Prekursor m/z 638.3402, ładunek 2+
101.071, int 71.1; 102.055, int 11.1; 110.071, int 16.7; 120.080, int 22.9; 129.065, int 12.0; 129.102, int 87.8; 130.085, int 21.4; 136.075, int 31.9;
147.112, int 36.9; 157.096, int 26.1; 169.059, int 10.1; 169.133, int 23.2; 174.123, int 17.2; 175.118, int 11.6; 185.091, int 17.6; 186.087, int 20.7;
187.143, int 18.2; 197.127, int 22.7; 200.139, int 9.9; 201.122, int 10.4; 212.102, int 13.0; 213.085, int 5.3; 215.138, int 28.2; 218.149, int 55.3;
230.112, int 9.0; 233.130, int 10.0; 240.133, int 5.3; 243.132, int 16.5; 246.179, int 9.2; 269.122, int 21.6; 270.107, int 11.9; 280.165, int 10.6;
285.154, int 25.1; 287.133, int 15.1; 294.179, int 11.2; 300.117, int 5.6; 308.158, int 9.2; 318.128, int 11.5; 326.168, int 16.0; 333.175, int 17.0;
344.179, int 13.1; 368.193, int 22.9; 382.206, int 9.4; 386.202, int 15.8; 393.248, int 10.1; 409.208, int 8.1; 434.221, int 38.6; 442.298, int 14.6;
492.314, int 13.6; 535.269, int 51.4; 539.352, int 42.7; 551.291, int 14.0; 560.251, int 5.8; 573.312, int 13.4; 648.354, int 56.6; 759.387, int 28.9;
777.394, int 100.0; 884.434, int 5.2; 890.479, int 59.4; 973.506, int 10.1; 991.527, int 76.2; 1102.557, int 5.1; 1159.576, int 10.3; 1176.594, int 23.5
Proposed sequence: VGQTIELTTDAK
Estimated probability: 0.99
PTMs: none
Monoisotopic mass: 1274.6718 Da
Precursor error: -4.7 ppm
Bond coverage: 11 of 11
From protein: peptidylprolyl isomerase (MEDL_14787, A0A8S3QSY8)
Position in protein: 311-322
Protein's organism: Mytilus edulis
Observed mass: 1274.666 Da
Residues the ladder does not order: none
Labelled peaks: 777.394 -> y7; 129.102 -> a2; 991.527 -> y9; 101.071 -> Imm-Q; 890.479 -> y8; 648.354 -> y6; 218.149 -> y2; 535.269 -> y5; 434.221 -> y4; 147.112 -> y1; 759.387 -> y7-H2O; 215.138 -> int(TI); 157.096 -> b2; 285.154 -> b3; 1176.594 -> y11; 368.193 -> b4-H2O; 197.127 -> int(TI-H2O); 269.122 -> int(GQT-H2O); 130.085 -> y1-NH3; 186.087 -> int(GQ); 187.143 -> int(TI-CO); 333.175 -> y3; 243.132 -> int(IE); 326.168 -> int(TIE-H2O); 386.202 -> b4; 287.133 -> int(GQT); 551.291 -> y10-H2O²⁺; 344.179 -> int(TIE); 212.102 -> int(QT-H2O); 318.128 -> int(TTD); 102.055 -> Imm-E; 201.122 -> y2-NH3; 1159.576 -> y11-NH3; 973.506 -> y9-H2O; 200.139 -> y2-H2O; 230.112 -> int(QT); 300.117 -> int(TTD-H2O); 1102.557 -> y10-NH3

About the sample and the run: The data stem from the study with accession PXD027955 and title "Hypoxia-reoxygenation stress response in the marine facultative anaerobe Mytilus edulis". Taxonomy: Mytilus edulis. Experimental condition: material: digestive gland mitochondria; extract: phosphoprotein enrichment; treatment: normoxic control. Proteins were proteolysed with trypsin. The measurements were made on Q Exactive.